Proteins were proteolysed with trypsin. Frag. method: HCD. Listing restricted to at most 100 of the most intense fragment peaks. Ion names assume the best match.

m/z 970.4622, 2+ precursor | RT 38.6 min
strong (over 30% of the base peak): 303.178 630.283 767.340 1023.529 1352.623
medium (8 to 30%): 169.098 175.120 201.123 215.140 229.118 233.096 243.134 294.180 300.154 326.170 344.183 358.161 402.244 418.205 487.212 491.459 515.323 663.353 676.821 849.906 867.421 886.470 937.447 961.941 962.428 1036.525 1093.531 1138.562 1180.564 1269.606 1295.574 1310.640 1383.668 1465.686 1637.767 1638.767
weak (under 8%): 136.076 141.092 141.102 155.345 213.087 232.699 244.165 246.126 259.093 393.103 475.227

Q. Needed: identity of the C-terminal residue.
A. Residue: arginine (R).

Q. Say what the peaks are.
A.
- 175.120: y(1)
- 213.087: internal-PD
- 215.140: a(2)
- 233.096: internal-TM
- 243.134: b(2)
- 303.178: y(2)
- 326.170: b(3)-H2O
- 344.183: b(3)
- 418.205: y(3)
- 475.227: b(4)
- 630.283: y(5)
- 676.821: y(13) 2+
- 767.340: y(6)
- 937.447: y(8)
- 961.941: prec-NH3 2+
- 1036.525: y(9)
- 1093.531: y(10)
- 1180.564: y(11)
- 1295.574: y(12)
- 1310.640: b(13)
- 1352.623: y(13)
- 1465.686: y(14)
- 1637.767: b(16)
- 1638.767: b(16) isotope

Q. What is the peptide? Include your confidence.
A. IETMLGDSGVAVHPDDQR
Probability correct: 99%
Not ruled out: none